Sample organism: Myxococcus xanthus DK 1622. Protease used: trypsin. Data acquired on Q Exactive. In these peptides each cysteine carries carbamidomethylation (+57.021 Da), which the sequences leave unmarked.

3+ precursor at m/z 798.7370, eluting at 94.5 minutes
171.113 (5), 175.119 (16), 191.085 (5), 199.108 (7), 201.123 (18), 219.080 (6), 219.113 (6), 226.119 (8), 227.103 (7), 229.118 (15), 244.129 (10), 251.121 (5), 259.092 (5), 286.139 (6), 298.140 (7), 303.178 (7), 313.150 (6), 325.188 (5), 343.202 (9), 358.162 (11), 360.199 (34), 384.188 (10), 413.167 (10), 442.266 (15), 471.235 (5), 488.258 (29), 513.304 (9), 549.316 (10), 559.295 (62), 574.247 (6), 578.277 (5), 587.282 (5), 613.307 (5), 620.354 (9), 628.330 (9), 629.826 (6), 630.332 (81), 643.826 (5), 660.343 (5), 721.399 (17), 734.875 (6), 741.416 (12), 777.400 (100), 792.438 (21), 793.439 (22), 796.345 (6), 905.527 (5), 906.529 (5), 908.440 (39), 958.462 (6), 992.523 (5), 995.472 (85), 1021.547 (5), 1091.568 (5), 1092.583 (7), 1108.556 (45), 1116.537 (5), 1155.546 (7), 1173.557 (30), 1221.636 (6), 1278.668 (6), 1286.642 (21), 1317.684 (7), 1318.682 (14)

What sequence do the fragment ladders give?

With a charge of 3+, the precursor at m/z 798.7370 amounts to 2393.189 Da as a neutral molecule.

y series, read from the C-terminus, beginning at water plus a proton (19.018):
y1 175.119: +156.101 = R
y 303.178: +128.059 = perhaps Q, or A + G (order unknown)
y 360.199: +57.021 = G
y 488.258: +128.059 = Q
y 559.295: +71.037 = A
y 630.332: +71.037 = A
y 777.400: +147.068 = F
y 908.440: +131.040 = M
y 995.472: +87.032 = S
y 1108.556: +113.084 = L/I
y 1221.636: +113.080 = L/I
y 1278.668: +57.032 = G
MH+ - last y ion: 1115.53 = residues left unassigned

Take a proton (1.007) as the start and read the b series from the N-terminus:
b2 244.129: +243.122 = perhaps D + K, or R + S (order unknown)
b3 343.202: +99.073 = V
b4 442.266: +99.064 = V
b5 513.304: +71.038 = A
b6 628.330: +115.026 = D
b7 741.416: +113.086 = L/I
b9 958.462: +217.046 = perhaps C(+57.02) + G (order unknown)
b11 1116.537: +158.075 = perhaps A + S, or G + T (order unknown)
b12 1173.557: +57.020 = G
b13 1286.642: +113.085 = L/I

The steps fix <gap 243.122>VVADL<gap 217.046><gap 158.075>GLLSMFAAQG<gap 128.059>R, where a mass stands for residues that they leave open. Any L could be I.

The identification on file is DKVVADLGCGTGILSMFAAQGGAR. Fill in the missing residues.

- DK: calculated 243.122, observed 243.122
- GC[+57.0215]: calculated 217.052, observed 217.046
- GT: calculated 158.069, observed 158.075
- GA: calculated 128.059, observed 128.059
Total: 2393.183 Da calculated, 2393.189 Da from the precursor.

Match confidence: very high, 99%
What each peak is: 171.113 internal-VA | 175.119 y1 | 191.085 internal-SM-CO | 201.123 internal-LS | 219.080 internal-SM | 219.113 internal-FA | 226.119 b2-H2O | 227.103 b2-NH3 | 229.118 internal-DL | 244.129 b2 | 286.139 internal-VAD | 303.178 y3 | 325.188 b3-H2O | 343.202 b3 | 360.199 y4 | 442.266 b4 | 471.235 y5-NH3 | 488.258 y5 | 513.304 b5 | 559.295 y6 | 578.277 b12-H2O^2 | 587.282 b12^2 | 613.307 y7-NH3 | 628.330 b6 | 630.332 y7 | 643.826 b13^2 | 734.875 b15-H2O^2 | 741.416 b7 | 777.400 y8 | 908.440 y9 | 958.462 b9 | 995.472 y10 | 1108.556 y11 | 1116.537 b11 | 1155.546 b12-H2O | 1173.557 b12 | 1221.636 y12 | 1278.668 y13 | 1286.642 b13